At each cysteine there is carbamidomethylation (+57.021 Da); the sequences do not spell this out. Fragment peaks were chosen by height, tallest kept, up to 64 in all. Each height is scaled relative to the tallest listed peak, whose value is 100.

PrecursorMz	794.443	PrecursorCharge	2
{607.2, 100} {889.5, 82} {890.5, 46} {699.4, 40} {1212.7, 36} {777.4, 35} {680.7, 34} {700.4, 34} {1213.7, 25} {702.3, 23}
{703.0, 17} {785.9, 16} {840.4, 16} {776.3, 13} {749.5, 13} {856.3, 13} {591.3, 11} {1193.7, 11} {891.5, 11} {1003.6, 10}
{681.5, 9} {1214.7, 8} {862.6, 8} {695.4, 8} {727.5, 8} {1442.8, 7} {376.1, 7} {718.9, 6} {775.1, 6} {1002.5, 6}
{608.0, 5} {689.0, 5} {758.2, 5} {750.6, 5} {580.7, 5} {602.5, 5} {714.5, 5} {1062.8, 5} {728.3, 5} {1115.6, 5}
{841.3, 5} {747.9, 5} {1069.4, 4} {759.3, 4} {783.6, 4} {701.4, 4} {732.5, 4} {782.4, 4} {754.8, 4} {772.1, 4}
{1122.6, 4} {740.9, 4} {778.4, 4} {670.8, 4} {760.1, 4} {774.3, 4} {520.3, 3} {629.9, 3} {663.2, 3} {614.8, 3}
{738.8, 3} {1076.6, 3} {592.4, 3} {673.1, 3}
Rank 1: DLFPLLPEAFQGIK
Posterior probability: 99%
Elemental formula: C77H118N16O20
Calculated mass: 1586.8708 Da
Protein: Ketol-acid reductoisomerase, chloroplastic (KP509_24G016100, A0A8T2RVR6)
Protein positions: 118-131
Order not shown by the fragments: D1-L2, P4-L5, P7-E8, A9-K14
Assignments: {"376.1": "b3", "607.2": "y11²⁺", "663.2": "y6", "680.7": "y12²⁺", "699.4": "b6", "774.3": "y7-H2O", "889.5": "y8", "890.5": "y8 isotope", "1002.5": "y9", "1212.7": "y11", "1213.7": "y11 isotope"}

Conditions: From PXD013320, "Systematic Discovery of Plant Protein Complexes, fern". In terms of species, the sample is from Ceratopteris richardii. The sample: run type: fraction series; material: frond extract; extract: native extract, size exclusion chromatography. For digestion, trypsin was used. Acquired on Orbitrap Fusion. Fragment masses are of low resolution, good to about 0.5 m/z.